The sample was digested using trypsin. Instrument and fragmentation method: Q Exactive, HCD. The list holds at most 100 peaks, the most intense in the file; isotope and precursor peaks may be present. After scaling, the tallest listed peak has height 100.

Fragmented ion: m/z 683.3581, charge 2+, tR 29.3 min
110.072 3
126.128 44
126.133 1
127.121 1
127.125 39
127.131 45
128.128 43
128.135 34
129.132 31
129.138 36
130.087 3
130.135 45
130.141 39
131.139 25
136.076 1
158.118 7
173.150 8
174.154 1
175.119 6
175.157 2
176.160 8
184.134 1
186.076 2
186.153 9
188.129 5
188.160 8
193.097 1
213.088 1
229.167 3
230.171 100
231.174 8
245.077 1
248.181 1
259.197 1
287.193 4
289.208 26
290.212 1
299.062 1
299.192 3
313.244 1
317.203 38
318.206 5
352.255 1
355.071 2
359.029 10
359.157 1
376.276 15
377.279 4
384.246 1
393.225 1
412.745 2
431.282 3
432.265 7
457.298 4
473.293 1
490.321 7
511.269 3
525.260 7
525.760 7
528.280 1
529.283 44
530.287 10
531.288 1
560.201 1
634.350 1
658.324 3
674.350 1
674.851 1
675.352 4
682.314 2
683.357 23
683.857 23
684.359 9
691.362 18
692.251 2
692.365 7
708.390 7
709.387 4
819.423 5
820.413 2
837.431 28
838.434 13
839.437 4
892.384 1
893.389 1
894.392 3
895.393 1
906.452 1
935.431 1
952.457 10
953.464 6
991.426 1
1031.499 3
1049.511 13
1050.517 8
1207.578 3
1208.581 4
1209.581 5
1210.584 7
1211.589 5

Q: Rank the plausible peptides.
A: [TMT6plex]-SPDEW[Dioxidation]NK[TMT6plex]
P(correct): 0.90

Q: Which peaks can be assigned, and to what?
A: 126.128 reporter ion; 126.133 reporter ion; 127.121 reporter ion; 127.125 reporter ion; 127.131 reporter ion; 128.128 reporter ion; 128.135 reporter ion; 129.132 reporter ion; 129.138 reporter ion; 130.135 reporter ion; 130.141 reporter ion; 131.139 reporter ion; 213.088 PD internal; 230.171 tag ion; 231.174 tag ion isotope; 245.077 DE internal; 289.208 a1; 290.212 a1 isotope; 317.203 b1; 318.206 b1 isotope; 376.276 y1; 377.279 y1 isotope; 473.293 y2-NH3; 490.321 y2; 511.269 b3-H2O; 525.260 y6++; 525.760 y6++ isotope; 529.283 b3; 530.287 b3 isotope; 531.288 b3 2nd isotope; 560.201 PDEW[Dioxidation] internal; 658.324 b4; 674.350 parent-H2O++; 674.851 parent-H2O++ isotope; 683.357 parent++; 683.857 parent++ isotope; 684.359 parent++ 2nd isotope; 691.362 y3-NH3; 692.365 y3-NH3 isotope; 708.390 y3; 709.387 y3 isotope; 819.423 y4-H2O; 820.413 y4-NH3; 837.431 y4; 838.434 y4 isotope; 839.437 y4 2nd isotope; 935.431 y5-NH3; 952.457 y5; 953.464 y5 isotope; 1031.499 y6-H2O; 1049.511 y6; 1050.517 y6 isotope

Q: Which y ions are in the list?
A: y1, y2, y3, y4, y5 and y6.

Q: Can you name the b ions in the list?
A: b1, b3 and b4.